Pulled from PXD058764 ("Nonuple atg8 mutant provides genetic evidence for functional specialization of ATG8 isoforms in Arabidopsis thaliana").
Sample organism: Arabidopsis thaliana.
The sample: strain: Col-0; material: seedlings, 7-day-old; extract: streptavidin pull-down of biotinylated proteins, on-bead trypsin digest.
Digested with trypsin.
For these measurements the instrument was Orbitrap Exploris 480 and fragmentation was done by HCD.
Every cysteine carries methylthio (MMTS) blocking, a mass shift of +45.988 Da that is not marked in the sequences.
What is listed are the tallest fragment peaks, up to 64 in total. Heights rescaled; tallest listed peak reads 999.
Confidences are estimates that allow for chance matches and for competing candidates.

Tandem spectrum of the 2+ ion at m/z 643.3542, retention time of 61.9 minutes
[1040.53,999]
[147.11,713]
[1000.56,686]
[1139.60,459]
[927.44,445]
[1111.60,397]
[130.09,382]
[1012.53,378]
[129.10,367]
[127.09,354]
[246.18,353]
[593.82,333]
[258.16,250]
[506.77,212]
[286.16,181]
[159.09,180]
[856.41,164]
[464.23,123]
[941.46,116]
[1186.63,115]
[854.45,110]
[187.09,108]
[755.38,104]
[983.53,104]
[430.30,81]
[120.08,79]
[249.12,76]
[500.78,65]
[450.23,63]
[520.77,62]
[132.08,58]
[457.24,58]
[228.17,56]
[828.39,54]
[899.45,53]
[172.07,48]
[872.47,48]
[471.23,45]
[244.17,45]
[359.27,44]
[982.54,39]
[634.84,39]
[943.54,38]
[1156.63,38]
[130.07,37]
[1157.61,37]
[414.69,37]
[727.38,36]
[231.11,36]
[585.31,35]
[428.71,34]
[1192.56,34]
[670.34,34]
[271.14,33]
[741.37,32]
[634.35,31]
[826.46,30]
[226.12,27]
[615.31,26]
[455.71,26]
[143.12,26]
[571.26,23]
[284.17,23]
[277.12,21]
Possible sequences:
  VWGGNRGEALVK (prob. 0.99)
Molecular formula: C57H92N18O16
Share of listed intensity explained: 78%
Cleavages seen: 8 of 11
Precursor neutral mass: 1284.694 Da
Fragment matches:
m/z 1040.53: b10
m/z 147.11: y1
m/z 1000.56: y10
m/z 1139.60: b11
m/z 927.44: b9
m/z 1111.60: a11
m/z 130.09: y1-NH3
m/z 1012.53: a10
m/z 129.10: y1-H2O
m/z 246.18: y2
m/z 593.82: y11++
m/z 258.16: a2
m/z 286.16: b2
m/z 159.09: imm W
m/z 856.41: b8
m/z 464.23: b9++
m/z 1186.63: y11
m/z 983.53: y10-NH3
m/z 430.30: y4
m/z 500.78: y10++
m/z 520.77: b10++
m/z 228.17: y2-H2O
m/z 899.45: a9
m/z 172.07: int(GN)
m/z 359.27: y3
m/z 982.54: y10-H2O
m/z 634.84: precursor-NH3++
m/z 943.54: y9
m/z 585.31: y11-NH3++
m/z 428.71: b8++
m/z 670.34: b6
m/z 634.35: precursor-H2O++
m/z 455.71: b9-NH3++